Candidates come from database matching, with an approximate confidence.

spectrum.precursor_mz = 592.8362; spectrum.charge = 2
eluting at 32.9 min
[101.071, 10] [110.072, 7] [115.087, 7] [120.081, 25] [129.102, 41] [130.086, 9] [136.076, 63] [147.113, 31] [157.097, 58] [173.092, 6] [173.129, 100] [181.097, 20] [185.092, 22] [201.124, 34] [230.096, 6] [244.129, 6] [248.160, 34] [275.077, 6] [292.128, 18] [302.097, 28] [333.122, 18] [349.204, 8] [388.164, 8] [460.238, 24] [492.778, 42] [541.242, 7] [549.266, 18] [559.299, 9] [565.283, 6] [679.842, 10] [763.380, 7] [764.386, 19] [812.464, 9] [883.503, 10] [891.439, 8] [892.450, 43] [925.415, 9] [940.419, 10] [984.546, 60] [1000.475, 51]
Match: TVTANHLVTTK (prob. 0.99)
Mods: none
Formula: C51H89N15O17
Calculated monoisotopic mass: 1183.6561 Da
Precursor error: +1.5 ppm
Share of listed intensity explained: 42%
Bonds covered: 6 of 10
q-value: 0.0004
Measured neutral mass: 1183.658 Da
Stretches of unproven order: T1-V2, N5-V8
Annotation:
[101.071, 10](?) [110.072, 7](immonium H) [115.087, 7](?) [120.081, 25](?) [129.102, 41](y1-H2O) [130.086, 9](y1-NH3) [136.076, 63](?) [147.113, 31](y1) [157.097, 58](?) [173.092, 6](?) [173.129, 100](a2) [181.097, 20](?) [185.092, 22](?) [201.124, 34](b2) [230.096, 6](?) [244.129, 6](?) [248.160, 34](y2) [275.077, 6](?) [292.128, 18](?) [302.097, 28](?) [333.122, 18](?) [349.204, 8](y3) [388.164, 8](?) [460.238, 24](?) [492.778, 42](y9++) [541.242, 7](?) [549.266, 18](?) [559.299, 9](?) [565.283, 6](?) [679.842, 10](?) [763.380, 7](?) [764.386, 19](?) [812.464, 9](y7) [883.503, 10](y8) [891.439, 8](?) [892.450, 43](?) [925.415, 9](?) [940.419, 10](?) [984.546, 60](y9) [1000.475, 51](?)

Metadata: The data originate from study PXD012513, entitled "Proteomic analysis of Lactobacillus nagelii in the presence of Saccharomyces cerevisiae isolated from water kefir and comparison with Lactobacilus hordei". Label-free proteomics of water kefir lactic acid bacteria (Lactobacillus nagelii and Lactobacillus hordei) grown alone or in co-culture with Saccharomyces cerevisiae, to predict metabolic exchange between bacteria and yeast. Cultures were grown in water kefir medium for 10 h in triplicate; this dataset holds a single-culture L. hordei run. Cultures TCA-precipitated, acetone washed, urea lysis with glass-bead disruption, DTT reduction, chloroacetamide alkylation, trypsin digestion, C18 desalting; nanoLC C18 120 min gradient on Q Exactive HF, data-dependent HCD, label-free. Sample conditions: organism: Liquorilactobacillus hordei; strain: TMW 1.1822; material: whole culture cells; treatment: none (single culture); time: 10 hour; medium: water kefir medium. The sample was digested using trypsin. Instrument: Q Exactive HF (fragmentation by HCD).